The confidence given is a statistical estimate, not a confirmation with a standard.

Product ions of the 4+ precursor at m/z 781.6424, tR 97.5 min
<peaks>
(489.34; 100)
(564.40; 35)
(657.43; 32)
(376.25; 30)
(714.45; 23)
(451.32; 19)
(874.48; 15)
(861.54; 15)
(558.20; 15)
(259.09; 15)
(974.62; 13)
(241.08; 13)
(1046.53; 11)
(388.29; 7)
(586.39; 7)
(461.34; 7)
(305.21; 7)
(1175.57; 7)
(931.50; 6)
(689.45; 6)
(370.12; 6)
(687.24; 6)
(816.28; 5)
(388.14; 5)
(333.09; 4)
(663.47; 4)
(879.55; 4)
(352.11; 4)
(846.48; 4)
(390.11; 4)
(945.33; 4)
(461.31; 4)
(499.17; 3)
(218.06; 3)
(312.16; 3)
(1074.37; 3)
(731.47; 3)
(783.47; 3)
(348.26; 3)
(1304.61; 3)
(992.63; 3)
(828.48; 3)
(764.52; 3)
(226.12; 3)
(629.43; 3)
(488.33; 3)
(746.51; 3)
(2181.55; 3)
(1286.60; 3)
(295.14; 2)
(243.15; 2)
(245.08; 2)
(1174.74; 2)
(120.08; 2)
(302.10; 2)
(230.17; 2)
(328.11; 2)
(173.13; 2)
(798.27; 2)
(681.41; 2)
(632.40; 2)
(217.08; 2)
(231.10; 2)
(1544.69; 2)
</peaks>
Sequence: (tmtpro)-AIPAGC(cam)GDEEEEEEES(-h2o)ILDTVLK(tmtpro)
Confidence in the match: 35%
Lower-ranked matches: (tmtpro)-AIPAGC(cam)GDEEE(-h2o)EEEESILDTVLK(tmtpro) (prob. 15%); (tmtpro)-AIPAGC(cam)GDEEEE(-h2o)EEESILDTVLK(tmtpro) (prob. 15%); (tmtpro)-AIPAGC(cam)GDEEEEEEESILD(-h2o)TVLK(tmtpro) (prob. 10%); anything else (prob. 25%)
The fragments leave the site open.
Neutral mass: 3122.540 Da
Ions assigned, assuming the first:
DT internal 217.08
GC(cam) internal 218.06
PAG internal 226.12
EE-CO internal 231.10
EE-H2O internal 241.08
DE internal 245.08
EE internal 259.09
GDE internal 302.10
whole tag 305.21
ES(-h2o)I internal 312.16
EES(-h2o) internal 328.11
C(cam)GD internal 333.09
a1 348.26
EEE-H2O internal 370.12
b1 376.25
EEE internal 388.14
GC(cam)GD internal 390.11
y1 451.32
a2 461.34
b2 489.34
PAGC(cam)GD internal 558.20
y2 564.40
b3 586.39
a4 629.43
b4 657.43
y3 663.47
b5 714.45
y4-H2O 746.51
y4 764.52
a6 846.48
y5-H2O 861.54
b6 874.48
y5 879.55
b7 931.50
y6-H2O 974.62
y6 992.63
b8 1046.53
y8 1174.74
b9 1175.57
b10-H2O 1286.60
b10 1304.61
b12-H2O 1544.69

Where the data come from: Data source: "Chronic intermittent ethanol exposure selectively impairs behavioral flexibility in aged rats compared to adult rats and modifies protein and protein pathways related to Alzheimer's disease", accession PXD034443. Source organism: Rattus norvegicus. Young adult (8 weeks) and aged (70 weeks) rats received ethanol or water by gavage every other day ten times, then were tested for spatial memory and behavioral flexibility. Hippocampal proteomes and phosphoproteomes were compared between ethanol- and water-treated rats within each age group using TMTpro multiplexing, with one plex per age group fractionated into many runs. Recorded for this sample: material: hippocampus; time: young adult (8 weeks old at start); tmt mix: ethanol gavage and water gavage rats; fraction: 14. Digestion was done with trypsin. Instrument of acquisition: Q Exactive HF.